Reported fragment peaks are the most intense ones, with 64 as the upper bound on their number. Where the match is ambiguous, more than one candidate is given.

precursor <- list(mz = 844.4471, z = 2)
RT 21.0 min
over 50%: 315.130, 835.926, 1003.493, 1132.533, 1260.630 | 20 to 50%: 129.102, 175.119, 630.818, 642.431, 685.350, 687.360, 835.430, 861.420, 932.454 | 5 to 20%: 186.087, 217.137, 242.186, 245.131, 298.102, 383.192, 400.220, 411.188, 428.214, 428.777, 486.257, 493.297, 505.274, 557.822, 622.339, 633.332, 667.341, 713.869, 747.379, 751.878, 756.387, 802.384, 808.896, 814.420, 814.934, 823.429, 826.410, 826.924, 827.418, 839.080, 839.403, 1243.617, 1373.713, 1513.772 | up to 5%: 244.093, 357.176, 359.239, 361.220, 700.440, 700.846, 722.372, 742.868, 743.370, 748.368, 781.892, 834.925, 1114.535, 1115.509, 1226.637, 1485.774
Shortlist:
  MLAEEEERVNKALR - 0.99
Modifications: none
Elemental formula: C70H122N22O24S
Calculated monoisotopic mass: 1686.8723 Da
Error: +4.3 ppm
Share of listed intensity explained: 26%
From protein: HlyD family efflux transporter periplasmic adaptor subunit (Amuc_0694, B2UPZ6)
Residues: 137-150
Measured neutral mass: 1686.880 Da
Order not fixed by the main ion series: M1-L2, A3-E4, V9-K11
Identified fragments: prec-NH3^2 = 835.93; y1 = 175.12; prec-H2O^2 = 835.43; y10^2 = 622.34; b13 = 1513.77; y7^2 = 428.78; y8^2 = 493.30; y9^2 = 557.82; a2 = 217.14; b2 = 245.13; y12-NH3^2 = 713.87; y10-NH3 = 1226.64; b12^2 = 700.85; y6 = 700.44; y12^2 = 722.37; a13 = 1485.77; b13-H2O^2 = 748.37; y3 = 359.24

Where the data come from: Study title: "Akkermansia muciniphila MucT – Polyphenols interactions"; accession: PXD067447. The sample was taken from Akkermansia muciniphila ATCC BAA-835. Sample details: strain: MucT (ATCC BAA-835); material: cells; medium: basal medium; treatment: vehicle control; time: 12 h. The digesting enzyme was trypsin. Acquired on Orbitrap Exploris 480 with HCD.